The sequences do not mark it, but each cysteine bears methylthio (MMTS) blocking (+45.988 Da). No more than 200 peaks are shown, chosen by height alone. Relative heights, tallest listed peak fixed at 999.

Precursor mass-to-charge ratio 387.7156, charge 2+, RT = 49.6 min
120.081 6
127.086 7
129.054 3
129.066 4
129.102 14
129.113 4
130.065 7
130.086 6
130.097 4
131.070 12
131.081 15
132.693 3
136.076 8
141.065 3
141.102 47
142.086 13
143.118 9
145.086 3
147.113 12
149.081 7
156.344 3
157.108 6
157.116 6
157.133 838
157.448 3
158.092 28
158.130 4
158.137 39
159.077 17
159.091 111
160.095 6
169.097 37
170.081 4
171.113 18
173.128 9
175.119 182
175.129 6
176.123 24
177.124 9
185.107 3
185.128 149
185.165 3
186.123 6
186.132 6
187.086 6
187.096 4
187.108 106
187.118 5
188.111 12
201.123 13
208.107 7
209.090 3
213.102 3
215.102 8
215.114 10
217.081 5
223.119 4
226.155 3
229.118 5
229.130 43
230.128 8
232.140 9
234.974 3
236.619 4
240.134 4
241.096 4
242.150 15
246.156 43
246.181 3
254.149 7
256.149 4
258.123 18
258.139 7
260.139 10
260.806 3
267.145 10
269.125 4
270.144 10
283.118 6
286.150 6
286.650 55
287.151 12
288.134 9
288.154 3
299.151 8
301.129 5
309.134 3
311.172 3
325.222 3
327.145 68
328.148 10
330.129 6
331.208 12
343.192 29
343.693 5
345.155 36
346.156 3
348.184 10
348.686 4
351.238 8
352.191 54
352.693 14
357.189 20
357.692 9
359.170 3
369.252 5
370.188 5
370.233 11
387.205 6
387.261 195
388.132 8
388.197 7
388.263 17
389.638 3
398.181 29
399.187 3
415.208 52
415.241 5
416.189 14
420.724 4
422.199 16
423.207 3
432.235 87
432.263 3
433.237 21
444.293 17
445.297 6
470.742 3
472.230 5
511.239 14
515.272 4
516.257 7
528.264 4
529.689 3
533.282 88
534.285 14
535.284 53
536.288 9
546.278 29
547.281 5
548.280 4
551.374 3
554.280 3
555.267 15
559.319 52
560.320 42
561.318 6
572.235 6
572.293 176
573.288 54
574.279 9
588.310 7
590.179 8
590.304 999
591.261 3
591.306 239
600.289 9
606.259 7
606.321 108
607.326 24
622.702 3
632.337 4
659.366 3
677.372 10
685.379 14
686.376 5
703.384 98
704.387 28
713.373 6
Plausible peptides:
  ALGTWAR, probability 0.99
Calculated mass: 773.4184 Da | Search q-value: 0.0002 | Organism: Marchantia polymorpha
Explained peaks:
y(1)	175.119
y(2)	246.156
y(3)	432.235
y(4)	533.282
y(4)(2+)	267.145
y(5)	590.304
y(6)	703.384
b(2)	185.128
b(3)	242.150
y(1)-18	157.108
y(1)-17	158.092
y(2)-17	229.130
y(3)-17	415.208
y(4)-18	515.272
y(4)-17	516.257
y(4)-18(2+)	258.139
y(5)-18	572.293
y(5)-18(2+)	286.650
y(6)-18	685.379
a(2)	157.133
internal GT-28	131.081
internal GT-18	141.065
internal LG-28	143.118
internal GT	159.077
internal LG	171.113
internal WA-28	230.128
internal WA	258.123
internal TW-28	260.139
internal TW	288.134
internal GTW-18	327.145
internal GTW	345.155
internal TWA	359.170
internal GTWA	416.189
imm. R	129.113
imm. W	159.091
imm. W iso1	160.095
y(1) iso1	176.123
b(2) iso1	186.132
y(5)-18(2+) iso1	287.151
internal GTW-18 iso1	328.148
internal GTW iso1	346.156
y(3) iso1	433.237
y(4) iso1	534.285
y(5) iso1	591.306
y(6)-18 iso1	686.376
y(6) iso1	704.387

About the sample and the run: Sample species: Marchantia polymorpha. Proteins were subjected to digestion with trypsin. Instrument: Orbitrap Exploris 480, HCD.